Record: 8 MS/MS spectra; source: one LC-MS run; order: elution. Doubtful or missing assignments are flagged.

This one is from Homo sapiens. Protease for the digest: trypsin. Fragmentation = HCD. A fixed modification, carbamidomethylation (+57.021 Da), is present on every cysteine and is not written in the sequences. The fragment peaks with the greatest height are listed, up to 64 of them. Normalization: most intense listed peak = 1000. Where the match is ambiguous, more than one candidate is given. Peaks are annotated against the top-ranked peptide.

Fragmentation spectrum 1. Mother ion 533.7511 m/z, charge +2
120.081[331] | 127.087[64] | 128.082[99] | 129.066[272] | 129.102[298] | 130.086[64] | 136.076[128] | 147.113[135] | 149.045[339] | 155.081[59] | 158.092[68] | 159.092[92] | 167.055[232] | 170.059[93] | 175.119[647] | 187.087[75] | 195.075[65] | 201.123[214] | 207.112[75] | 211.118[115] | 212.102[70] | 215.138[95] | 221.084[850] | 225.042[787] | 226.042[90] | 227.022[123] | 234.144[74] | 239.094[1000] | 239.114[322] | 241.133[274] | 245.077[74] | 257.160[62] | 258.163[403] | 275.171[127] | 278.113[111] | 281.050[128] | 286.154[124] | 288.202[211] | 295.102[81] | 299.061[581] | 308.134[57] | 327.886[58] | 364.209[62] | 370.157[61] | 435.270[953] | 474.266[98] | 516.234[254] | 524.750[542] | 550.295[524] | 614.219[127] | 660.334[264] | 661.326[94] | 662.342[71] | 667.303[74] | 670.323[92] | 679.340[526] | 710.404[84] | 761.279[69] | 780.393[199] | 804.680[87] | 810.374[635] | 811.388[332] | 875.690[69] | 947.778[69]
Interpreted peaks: {"175.119": "y1 +R", "288.202": "y2 +L", "435.270": "y3 +F", "550.295": "y4 +D", "679.340": "y5 +E", "810.374": "y6 +M", "158.092": "y1-17", "661.326": "y5-18", "239.114": "b2-18", "370.157": "b3-18", "614.219": "b5-18", "524.750": "prec-18^2+", "120.081": "immonium F"}
Sequence: QQMEDFLR (near certain)
Explained intensity: 35% | Order taken from the database: none

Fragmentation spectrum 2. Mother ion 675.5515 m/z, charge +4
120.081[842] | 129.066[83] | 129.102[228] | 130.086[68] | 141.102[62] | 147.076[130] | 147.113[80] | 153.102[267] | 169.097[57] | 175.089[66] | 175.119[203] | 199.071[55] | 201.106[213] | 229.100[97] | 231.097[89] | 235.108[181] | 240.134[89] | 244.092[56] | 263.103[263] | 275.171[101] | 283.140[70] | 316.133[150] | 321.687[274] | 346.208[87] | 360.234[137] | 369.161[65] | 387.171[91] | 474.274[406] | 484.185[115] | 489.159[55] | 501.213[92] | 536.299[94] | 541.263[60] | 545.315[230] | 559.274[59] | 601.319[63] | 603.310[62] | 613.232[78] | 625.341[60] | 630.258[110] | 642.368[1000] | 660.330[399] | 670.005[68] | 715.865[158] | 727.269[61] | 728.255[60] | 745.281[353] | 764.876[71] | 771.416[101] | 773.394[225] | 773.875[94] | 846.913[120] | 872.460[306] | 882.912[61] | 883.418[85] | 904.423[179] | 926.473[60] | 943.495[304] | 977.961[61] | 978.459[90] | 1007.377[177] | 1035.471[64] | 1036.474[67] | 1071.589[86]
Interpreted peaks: {"175.119": "y1 +R", "360.234": "y3 +GK", "474.274": "y4 +N", "545.315": "y5 +A", "642.368": "y6 +P", "321.687": "y6^2+", "771.416": "y7 +E", "872.460": "y8 +T", "943.495": "y9 +A", "1071.589": "y10 +K", "536.299": "y10^2+", "715.865": "y13^2+ +TEE", "846.913": "y15^2+ +FD", "904.423": "y16^2+ +D", "977.961": "y17^2+ +F", "1035.471": "y18^2+ +D", "229.100": "b2 +PM", "316.133": "b3 +S", "387.171": "b4 +A", "501.213": "b5 +N", "630.258": "b6 +E", "745.281": "b7 +D", "1007.377": "b9 +FD", "625.341": "y6-17", "926.473": "y9-17", "369.161": "b4-18", "484.185": "b5-17", "613.232": "b6-17", "727.269": "b7-18", "728.255": "b7-17", "201.106": "a2", "141.102": "int(PA-28)", "169.097": "int(PA)", "231.097": "int(TE)", "235.108": "int(DF-28)", "244.092": "int(NE)", "263.103": "int(DF)", "283.140": "int(PAN)", "120.081": "immonium F", "978.459": "y17^2+ iso1"}
Sequence: PMSANEDFDFDTEEKATEPANGKR (near certain)
Explained intensity: 73% | Order taken from the database: P1-M2, F10-D11, T12-E14, G22-K23

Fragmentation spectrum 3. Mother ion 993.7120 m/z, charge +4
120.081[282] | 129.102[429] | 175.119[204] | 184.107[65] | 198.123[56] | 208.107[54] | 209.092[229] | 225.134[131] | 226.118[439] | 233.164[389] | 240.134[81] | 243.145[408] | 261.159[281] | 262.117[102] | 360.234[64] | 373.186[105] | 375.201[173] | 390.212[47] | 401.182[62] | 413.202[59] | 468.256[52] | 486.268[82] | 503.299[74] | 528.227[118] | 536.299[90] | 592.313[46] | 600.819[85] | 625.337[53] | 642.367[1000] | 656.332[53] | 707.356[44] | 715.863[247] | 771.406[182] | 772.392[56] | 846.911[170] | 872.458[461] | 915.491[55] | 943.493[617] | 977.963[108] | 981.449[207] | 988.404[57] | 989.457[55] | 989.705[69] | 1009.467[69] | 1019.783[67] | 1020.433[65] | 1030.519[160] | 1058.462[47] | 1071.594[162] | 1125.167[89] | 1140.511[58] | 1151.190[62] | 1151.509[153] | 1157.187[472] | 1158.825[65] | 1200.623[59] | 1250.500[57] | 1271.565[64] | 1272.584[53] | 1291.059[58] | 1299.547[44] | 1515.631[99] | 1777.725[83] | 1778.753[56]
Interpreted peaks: {"175.119": "y1 +R", "360.234": "y3 +GK", "642.367": "y6 +PAN", "771.406": "y7 +E", "872.458": "y8 +T", "943.493": "y9 +A", "1071.594": "y10 +K", "536.299": "y10^2+", "1200.623": "y11 +E", "600.819": "y11^2+", "715.863": "y13^2+ +TE", "846.911": "y15^2+ +FD", "977.963": "y17^2+ +FD", "981.449": "y26^3+", "1019.783": "y27^3+ +D", "1157.187": "y31^3+", "261.159": "b2 +LF", "375.201": "b3 +N", "503.299": "b4 +K", "915.491": "b8", "1030.519": "b9 +D", "1009.467": "b18^2+", "1140.511": "b20^2+ +FD", "1271.565": "b22^2+ +FD", "625.337": "y6-17", "656.332": "y12-18^2+", "707.356": "y13-17^2+", "486.268": "b4-17", "233.164": "a2", "989.457": "prec-17^4+", "243.145": "int(NK)", "262.117": "int(FN)", "390.212": "int(FNK)", "413.202": "int(PSID)", "468.256": "int(PANGK)", "528.227": "int(PSIDD)", "120.081": "immonium F", "989.705": "prec-17^4+ iso1"}
Sequence: LFNKPSIDDSRPMSANEDFDFDTEEKATEPANGKR (very likely)
Explained intensity: 72% | Order taken from the database: L1-F2, P5-D8, S10-D18, F19-D20, F21-D22, T23-E24, P30-N32, G33-K34

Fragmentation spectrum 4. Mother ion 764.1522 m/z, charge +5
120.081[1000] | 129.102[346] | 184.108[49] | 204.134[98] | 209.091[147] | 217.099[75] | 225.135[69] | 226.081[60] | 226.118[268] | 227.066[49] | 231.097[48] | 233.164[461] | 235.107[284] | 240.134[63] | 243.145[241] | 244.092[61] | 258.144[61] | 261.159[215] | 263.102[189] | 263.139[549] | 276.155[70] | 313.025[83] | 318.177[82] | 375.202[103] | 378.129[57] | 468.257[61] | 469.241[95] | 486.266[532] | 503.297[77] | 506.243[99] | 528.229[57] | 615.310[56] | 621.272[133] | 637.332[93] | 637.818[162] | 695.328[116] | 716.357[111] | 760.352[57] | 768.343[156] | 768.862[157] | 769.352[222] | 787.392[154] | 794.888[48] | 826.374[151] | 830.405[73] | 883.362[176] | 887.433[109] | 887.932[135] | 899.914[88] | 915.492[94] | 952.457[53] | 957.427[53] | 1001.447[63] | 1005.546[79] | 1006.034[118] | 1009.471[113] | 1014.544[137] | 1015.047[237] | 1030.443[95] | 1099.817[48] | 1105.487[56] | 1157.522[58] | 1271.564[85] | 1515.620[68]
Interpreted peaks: {"204.134": "y2 +GK", "318.177": "y3 +N", "486.266": "y5 +PA", "615.310": "y6 +E", "716.357": "y7 +T", "787.392": "y8 +A", "637.818": "y12^2+", "695.328": "y13^2+ +D", "768.862": "y14^2+ +F", "826.374": "y15^2+ +D", "899.914": "y16^2+ +F", "957.427": "y17^2+ +D", "261.159": "b2 +LF", "375.202": "b3 +N", "503.297": "b4 +K", "915.492": "b8", "637.332": "b11^2+ +DSR", "794.888": "b14^2+ +PMS", "830.405": "b15^2+ +A", "887.433": "b16^2+ +N", "1009.471": "b18^2+ +ED", "1271.564": "b22^2+", "129.102": "y1-18", "469.241": "y5-17", "1105.487": "y20-18^2+", "233.164": "a2", "760.352": "prec-18^5+", "226.081": "int(NE-18)", "231.097": "int(TE)", "235.107": "int(DF-28)", "240.134": "int(EK-18)", "243.145": "int(NK)", "244.092": "int(NE)", "258.144": "int(EK)", "263.102": "int(DF)", "378.129": "int(DFD)", "528.229": "int(PSIDD)", "120.081": "immonium F", "887.932": "b16^2+ iso1"}
Sequence: LFNKPSIDDSRPMSANEDFDFDTEEKATEPANGK at M+1 (very likely)
Explained intensity: 66% | Order taken from the database: L1-F2, P5-D8, D9-R11, P12-S14, T23-K26, P30-A31, G33-K34

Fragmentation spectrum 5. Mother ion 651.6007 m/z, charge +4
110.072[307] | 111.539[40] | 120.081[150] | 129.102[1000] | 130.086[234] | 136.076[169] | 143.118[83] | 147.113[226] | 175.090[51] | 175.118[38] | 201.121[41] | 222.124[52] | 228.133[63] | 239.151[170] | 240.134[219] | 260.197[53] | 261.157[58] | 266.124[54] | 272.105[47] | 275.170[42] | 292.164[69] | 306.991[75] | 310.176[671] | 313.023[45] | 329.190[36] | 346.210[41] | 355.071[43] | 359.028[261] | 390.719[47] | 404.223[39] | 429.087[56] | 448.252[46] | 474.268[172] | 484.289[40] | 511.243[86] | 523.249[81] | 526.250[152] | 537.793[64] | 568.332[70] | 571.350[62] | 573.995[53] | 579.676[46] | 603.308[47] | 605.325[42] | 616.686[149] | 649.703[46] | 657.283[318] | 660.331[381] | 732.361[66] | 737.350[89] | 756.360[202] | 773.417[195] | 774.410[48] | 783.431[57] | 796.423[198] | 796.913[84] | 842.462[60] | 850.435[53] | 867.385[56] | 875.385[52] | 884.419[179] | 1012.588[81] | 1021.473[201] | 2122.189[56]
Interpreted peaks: {"147.113": "y1 +K", "310.176": "y2 +Y", "526.250": "y4 +SE", "657.283": "y5 +M", "756.360": "y6 +V", "884.419": "y7 +Q", "1021.473": "y8 +H", "511.243": "y8^2+", "732.361": "y12^2+", "796.423": "y13^2+ +K", "842.462": "b7", "1012.588": "b9 +AV", "573.995": "b15^3+", "616.686": "b16^3+ +Q", "649.703": "b17^3+ +V", "129.102": "y1-18", "130.086": "y1-17", "292.164": "y2-18", "867.385": "y7-17", "239.151": "b2-18", "240.134": "b2-17", "448.252": "b8-18^2+", "201.121": "int(SI)", "228.133": "int(NL)", "266.124": "int(HQ)", "110.072": "immonium H", "136.076": "immonium Y"}
Sequence: KQKENLTAVKLESIHQVMSEYK (very likely)
Explained intensity: 64% | Order taken from the database: K1-T7, A8-V9, L11-I14, S19-E20

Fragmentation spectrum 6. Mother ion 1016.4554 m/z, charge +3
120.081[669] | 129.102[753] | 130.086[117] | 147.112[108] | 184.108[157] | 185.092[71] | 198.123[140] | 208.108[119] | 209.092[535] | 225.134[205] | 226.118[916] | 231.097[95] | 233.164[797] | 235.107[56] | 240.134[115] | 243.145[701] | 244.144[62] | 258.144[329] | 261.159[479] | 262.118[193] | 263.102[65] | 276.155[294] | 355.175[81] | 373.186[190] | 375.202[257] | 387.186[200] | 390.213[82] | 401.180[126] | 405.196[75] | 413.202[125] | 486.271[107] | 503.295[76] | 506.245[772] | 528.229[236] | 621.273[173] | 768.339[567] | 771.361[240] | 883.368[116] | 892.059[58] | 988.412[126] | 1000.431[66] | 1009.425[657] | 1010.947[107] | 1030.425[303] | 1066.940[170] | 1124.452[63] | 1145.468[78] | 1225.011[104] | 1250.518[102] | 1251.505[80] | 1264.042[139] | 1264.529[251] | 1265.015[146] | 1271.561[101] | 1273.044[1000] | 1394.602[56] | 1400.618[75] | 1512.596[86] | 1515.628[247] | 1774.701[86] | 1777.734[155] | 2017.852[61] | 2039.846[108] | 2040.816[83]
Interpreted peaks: {"147.112": "y1 +K", "276.155": "y2 +E", "405.196": "y3 +E", "506.245": "y4 +T", "621.273": "y5 +D", "768.339": "y6 +F", "883.368": "y7 +D", "1030.425": "y8 +F", "1145.468": "y9 +D", "1774.701": "y15", "2017.852": "y17 +SR", "1009.425": "y17^2+", "1066.940": "y18^2+ +D", "1124.452": "y19^2+ +D", "1273.044": "y22^2+ +PSI", "261.159": "b2 +LF", "375.202": "b3 +N", "503.295": "b4 +K", "1271.561": "b22^2+", "129.102": "y1-18", "130.086": "y1-17", "258.144": "y2-18", "387.186": "y3-18", "1264.042": "y22-18^2+", "1264.529": "y22-17^2+", "486.271": "b4-17", "233.164": "a2", "185.092": "int(PS)", "231.097": "int(TE)", "235.107": "int(DF-28)", "243.145": "int(NK)", "262.118": "int(FN)", "263.102": "int(DF)", "390.213": "int(FNK)", "413.202": "int(PSID)", "528.229": "int(PSIDD)", "120.081": "immonium F"}
Sequence: LFNKPSIDDSRPMSANEDFDFDTEEK (near certain)
Explained intensity: 70% | Order taken from the database: L1-F2, P5-I7, S10-R11, P12-E17

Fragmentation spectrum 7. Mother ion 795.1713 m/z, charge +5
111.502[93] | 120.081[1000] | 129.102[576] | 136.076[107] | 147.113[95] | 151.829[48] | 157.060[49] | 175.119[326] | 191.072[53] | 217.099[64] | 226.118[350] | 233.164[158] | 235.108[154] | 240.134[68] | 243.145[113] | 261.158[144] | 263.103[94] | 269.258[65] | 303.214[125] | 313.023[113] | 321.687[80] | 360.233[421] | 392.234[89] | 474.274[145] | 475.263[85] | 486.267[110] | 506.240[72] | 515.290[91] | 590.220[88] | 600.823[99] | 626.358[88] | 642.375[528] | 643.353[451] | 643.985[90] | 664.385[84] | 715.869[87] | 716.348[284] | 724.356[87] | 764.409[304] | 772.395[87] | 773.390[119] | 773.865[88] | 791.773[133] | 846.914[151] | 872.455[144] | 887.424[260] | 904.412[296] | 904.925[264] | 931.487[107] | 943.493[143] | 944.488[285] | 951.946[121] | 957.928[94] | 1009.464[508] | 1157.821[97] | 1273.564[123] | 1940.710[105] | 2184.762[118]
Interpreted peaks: {"175.119": "y1 +R", "303.214": "y2 +K", "360.233": "y3 +G", "474.274": "y4 +N", "642.375": "y6 +PA", "321.687": "y6^2+", "872.455": "y8 +TE", "943.493": "y9 +A", "600.823": "y11^2+ +EK", "715.869": "y13^2+ +TE", "773.390": "y14^2+ +D", "846.914": "y15^2+ +F", "904.412": "y16^2+ +D", "261.158": "b2 +LF", "887.424": "b16^2+", "951.946": "b17^2+ +E", "1009.464": "b18^2+ +D", "243.145": "b2-18", "486.267": "b4-17", "233.164": "a2", "791.773": "prec-17^5+", "235.108": "int(DF-28)", "263.103": "int(DF)", "120.081": "immonium F"}
Sequence: LFNKPSIDDSRPMSANEDFDFDTEEKATEPANGKR (very likely)
Explained intensity: 53% | Order taken from the database: L1-F2, N3-N16, T23-E24, E25-K26, T28-E29, P30-A31

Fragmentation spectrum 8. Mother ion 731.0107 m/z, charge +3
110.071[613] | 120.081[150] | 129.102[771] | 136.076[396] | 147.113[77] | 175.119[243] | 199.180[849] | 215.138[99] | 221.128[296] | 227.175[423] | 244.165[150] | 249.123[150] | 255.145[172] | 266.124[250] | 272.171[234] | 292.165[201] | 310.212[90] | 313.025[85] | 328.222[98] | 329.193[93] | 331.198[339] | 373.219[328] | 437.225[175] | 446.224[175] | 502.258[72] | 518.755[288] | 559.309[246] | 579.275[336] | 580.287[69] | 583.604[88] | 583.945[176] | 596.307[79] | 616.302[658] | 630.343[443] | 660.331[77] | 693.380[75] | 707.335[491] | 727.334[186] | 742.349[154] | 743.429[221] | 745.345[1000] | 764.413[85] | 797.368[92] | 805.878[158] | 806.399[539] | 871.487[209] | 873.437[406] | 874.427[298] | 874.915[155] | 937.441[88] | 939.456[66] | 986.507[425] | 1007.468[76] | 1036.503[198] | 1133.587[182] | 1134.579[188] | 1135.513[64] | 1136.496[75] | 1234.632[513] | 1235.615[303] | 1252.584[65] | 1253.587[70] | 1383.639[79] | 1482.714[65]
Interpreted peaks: {"175.119": "y1 +R", "272.171": "y2 +P", "373.219": "y3 +T", "502.258": "y4 +E", "616.302": "y5 +N", "745.345": "y6 +E", "873.437": "y7 +K", "437.225": "y7^2+", "1036.503": "y8 +Y", "518.755": "y8^2+", "1252.584": "y10 +SE", "939.456": "b8", "255.145": "y2-17", "727.334": "y6-18", "797.368": "y13-18^2+", "215.138": "a2", "110.071": "immonium H", "136.076": "immonium Y", "1253.587": "y10 iso1"}
Sequence: LESIHQ[Deamidated]VMSEYKENETPR (likely); or LESIHQVMSEYKENETPR at M+1 (long shot)
Deamidation and a 13C precursor both add about 1 Da.